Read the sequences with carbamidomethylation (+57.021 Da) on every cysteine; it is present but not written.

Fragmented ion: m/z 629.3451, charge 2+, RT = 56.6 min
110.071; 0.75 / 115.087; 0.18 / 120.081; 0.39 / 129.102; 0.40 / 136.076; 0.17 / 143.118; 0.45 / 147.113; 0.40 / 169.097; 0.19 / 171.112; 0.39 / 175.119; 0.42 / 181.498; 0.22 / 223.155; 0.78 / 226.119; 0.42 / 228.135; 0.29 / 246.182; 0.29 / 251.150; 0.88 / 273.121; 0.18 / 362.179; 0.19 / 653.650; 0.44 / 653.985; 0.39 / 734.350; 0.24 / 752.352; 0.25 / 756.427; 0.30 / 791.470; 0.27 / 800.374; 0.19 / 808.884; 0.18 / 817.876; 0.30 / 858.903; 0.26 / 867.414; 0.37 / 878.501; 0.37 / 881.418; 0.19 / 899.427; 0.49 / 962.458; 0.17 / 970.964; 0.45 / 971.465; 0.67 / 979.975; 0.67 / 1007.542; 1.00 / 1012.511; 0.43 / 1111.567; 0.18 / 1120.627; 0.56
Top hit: HLESPTSFLVK - confident, 99%
Mods: none | Cleavages seen: 8 of 10 | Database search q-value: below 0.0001 | Protein: ATP-dependent RNA helicase (TGME49_251480, S8EW15) | Organism: Toxoplasma gondii | Observed mass: 1256.676 Da
Peak labels: y1 147.113, y2 246.182, y7 791.470, y8 878.501, y9 1007.542, y10 1120.627, b2 251.150, b7 752.352, b8 899.427, b9 1012.511, b10 1111.567, y1-H2O 129.102, b3-H2O 362.179, b7-H2O 734.350, b8-H2O 881.418, a2 223.155, imm. H 110.071, imm. F 120.081

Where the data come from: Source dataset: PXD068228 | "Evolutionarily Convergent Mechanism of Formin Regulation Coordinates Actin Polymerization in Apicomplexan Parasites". The biological material was derived from Toxoplasma gondii ME49. Recorded for this sample: strain: ME49; extract: in-gel tryptic digest. Proteins were proteolysed with trypsin. Tandem mass spectra were obtained on Orbitrap Eclipse.